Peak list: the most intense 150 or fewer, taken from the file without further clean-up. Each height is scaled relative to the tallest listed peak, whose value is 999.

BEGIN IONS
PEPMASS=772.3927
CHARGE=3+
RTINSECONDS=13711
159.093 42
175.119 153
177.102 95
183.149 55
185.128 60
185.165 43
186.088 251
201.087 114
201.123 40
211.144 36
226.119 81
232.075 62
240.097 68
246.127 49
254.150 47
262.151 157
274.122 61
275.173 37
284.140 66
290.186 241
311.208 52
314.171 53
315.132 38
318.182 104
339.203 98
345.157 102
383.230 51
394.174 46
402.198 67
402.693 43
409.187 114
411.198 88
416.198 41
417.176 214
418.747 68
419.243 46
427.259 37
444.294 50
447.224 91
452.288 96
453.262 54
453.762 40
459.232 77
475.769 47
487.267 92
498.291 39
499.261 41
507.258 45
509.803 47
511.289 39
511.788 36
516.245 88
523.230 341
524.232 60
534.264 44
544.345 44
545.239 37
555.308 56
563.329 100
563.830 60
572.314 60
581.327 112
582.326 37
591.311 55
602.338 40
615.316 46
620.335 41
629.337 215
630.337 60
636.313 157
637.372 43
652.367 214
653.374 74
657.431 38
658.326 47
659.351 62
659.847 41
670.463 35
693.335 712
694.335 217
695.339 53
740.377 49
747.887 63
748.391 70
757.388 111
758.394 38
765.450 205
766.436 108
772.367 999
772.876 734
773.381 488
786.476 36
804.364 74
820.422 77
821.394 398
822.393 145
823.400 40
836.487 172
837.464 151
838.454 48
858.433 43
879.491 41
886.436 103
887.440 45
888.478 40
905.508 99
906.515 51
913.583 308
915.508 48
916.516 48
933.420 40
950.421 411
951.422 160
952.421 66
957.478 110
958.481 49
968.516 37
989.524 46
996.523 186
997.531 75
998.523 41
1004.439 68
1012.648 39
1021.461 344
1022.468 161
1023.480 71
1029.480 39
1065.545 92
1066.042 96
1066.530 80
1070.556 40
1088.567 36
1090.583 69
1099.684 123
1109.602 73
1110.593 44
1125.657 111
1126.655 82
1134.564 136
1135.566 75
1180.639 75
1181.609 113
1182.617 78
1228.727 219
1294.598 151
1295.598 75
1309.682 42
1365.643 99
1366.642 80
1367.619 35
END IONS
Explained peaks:
175.119	y1+
262.151	y2+
409.187	y3+
523.230	y4+
636.313	y5+
693.335	y6+
821.394	y7+
1021.461	y9+
1134.564	y10+
1294.598	y11+
1365.643	y12+
1065.545	y20++
186.088	b2+
411.198	b5+
637.372	b7+
1181.609	b12+
459.232	y4-CH4SO+
572.314	y5-CH4SO+
629.337	y6-CH4SO+
804.364	y7-NH3+
402.198	y7-H2O++
402.693	y7-NH3++
886.436	y8-CH4SO+
933.420	y8-NH3+
957.478	y9-CH4SO+
1004.439	y9-NH3+
1070.556	y10-CH4SO+
394.174	b5-NH3+
507.258	b6-NH3+
620.335	b7-NH3+
748.391	b8-H2O+
820.422	b9-NH3+
226.119	internal APG
314.171	internal LEA
315.132	internal EQG
339.203	internal PGAL
345.157	internal LAC[Carbamidomethyl]
416.198	internal ALAC[Carbamidomethyl]
427.259	internal ALLE
452.288	internal PGALL
581.327	internal PGALLE
524.232	y4+ iso1
582.326	internal PGALLE iso1
630.337	y6-CH4SO+ iso1
694.335	y6+ iso1
695.339	y6+ iso2
822.393	y7+ iso1
823.400	y7+ iso2
887.440	y8-CH4SO+ iso1
958.481	y9-CH4SO+ iso1
1022.468	y9+ iso1
1023.480	y9+ iso2
1066.042	y20++ iso1
1135.566	y10+ iso1
1182.617	b12+ iso1
1295.598	y11+ iso1
1366.642	y12+ iso1
Rank 1: NAPGALLEALAC[Carbamidomethyl]LAEQGLNM[Oxidation]SR (99%)
Modified residues: carbamidomethylation on C12 and oxidation on M20 | Molecular formula: C96H163N29O33S2 | Share of listed intensity explained: 41% | Bonds covered: 14 of 21 | Measured neutral mass: 2314.156 Da

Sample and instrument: The sample: organism: Synechococcus; treatment: cyanophage infection. The proteins had been digested by trypsin. Spectra were acquired by HCD fragmentation; the instrument was Q Exactive.